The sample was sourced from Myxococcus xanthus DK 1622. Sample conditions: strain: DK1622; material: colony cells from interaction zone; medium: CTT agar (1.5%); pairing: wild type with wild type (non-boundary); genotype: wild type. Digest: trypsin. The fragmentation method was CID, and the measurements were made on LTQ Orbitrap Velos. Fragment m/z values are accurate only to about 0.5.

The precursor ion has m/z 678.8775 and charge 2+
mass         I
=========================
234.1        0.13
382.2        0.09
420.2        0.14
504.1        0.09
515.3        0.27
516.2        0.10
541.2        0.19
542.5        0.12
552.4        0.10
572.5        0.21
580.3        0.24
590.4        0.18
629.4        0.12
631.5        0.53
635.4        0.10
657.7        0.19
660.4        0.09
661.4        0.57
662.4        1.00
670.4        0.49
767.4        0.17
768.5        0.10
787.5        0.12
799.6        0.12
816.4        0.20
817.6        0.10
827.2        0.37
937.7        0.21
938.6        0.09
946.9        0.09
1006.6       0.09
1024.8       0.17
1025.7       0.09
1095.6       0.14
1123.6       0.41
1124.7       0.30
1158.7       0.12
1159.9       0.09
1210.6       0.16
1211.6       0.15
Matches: {"VVEGRPEGLSVSK": "near certain, 99%"}
Modified residues: none | Chemical formula: C58H101N17O20 | Calculated monoisotopic mass: 1355.7409 Da | Mass error: -0.3 ppm | Bonds covered: 8 of 12 | Species: Myxococcus xanthus | Peptide ends: one end was not made by the enzyme | Residues whose order the peaks leave open: E3-R5, P6-E7, G8-L9
Assignments:
* 234.1 = y2
* 420.2 = y4
* 590.4 = y6
* 816.4 = y8
* 1158.7 = y11
* 629.4 = y12++
* 541.2 = b5
* 767.4 = b7
* 937.7 = b9
* 1024.8 = b10
* 1123.6 = b11
* 1210.6 = b12
* 1006.6 = b10-H2O
* 1095.6 = a11
* 515.3 = y10++ or y5-H2O
* 768.5 = b7 isotope
* 817.6 = y8 isotope
* 938.6 = b9 isotope
* 1025.7 = b10 isotope
* 1124.7 = b11 isotope
* 1159.9 = y11 isotope
* 1211.6 = b12 isotope